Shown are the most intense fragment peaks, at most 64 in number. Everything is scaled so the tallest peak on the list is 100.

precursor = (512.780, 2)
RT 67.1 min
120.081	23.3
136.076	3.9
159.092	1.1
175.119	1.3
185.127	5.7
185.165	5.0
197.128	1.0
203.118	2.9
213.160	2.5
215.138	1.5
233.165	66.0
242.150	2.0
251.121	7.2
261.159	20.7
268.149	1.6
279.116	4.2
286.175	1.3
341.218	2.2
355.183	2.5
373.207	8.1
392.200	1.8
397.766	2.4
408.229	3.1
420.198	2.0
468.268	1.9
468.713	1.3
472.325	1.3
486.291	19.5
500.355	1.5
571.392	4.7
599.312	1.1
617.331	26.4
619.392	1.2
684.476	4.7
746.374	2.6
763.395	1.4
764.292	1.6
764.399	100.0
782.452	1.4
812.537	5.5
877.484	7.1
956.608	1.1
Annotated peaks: 185.13 = y1 | 286.18 = y2 | 373.21 = y3 | 486.29 = y4 | 617.33 = y5 | 764.40 = y6 | 877.48 = y7 | 261.16 = b2 | 408.23 = b3 | 233.17 = a2 | 251.12 = internal-FM-CO | 279.12 = internal-FM | 392.20 = internal-IFM | 120.08 = Imm-F
Possible peptides:
  FIFMLSTR[Label:13C(6)15N(4)] (prob. 0.99)
Formula: C42[13C]6H75N7[15N]4O11S
Monoisotopic mass: 1023.5451 Da
Matched intensity: 82%
Bonds covered: 7 of 7
Source protein: SWI/SNF-related matrix-associated actin-dependent regulator of chromatin subfamily A member 1 (SMARCA1, P28370)
Protein positions: 556-563
Order not fixed by the main ion series: none

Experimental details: The sample was sourced from Homo sapiens. The study asks how the E3 ligase adaptor ASB11 controls purinosome formation through ubiquitination of the purine synthesis enzyme PAICS. Cells overexpressing ASB11 (heavy SILAC) or an empty vector (light SILAC) were treated with MG132 and mixed, and ubiquitinated peptides were enriched to map ASB11 substrates. Conditions of this sample: material: kidney cells; treatment: proteasome inhibitor MG132; dose: 1 mM; time: 16 hours; medium: SILAC DMEM with 10% dialyzed fetal bovine serum; extract: K-ε-GG ubiquitin remnant peptide enrichment; method: SILAC (heavy Arg10/Lys6 vs light), Orbitrap Elite; silac mix: ASB11 overexpression (heavy) vs empty vector (light). The digest was prepared with trypsin. Fragmentation was done with HCD.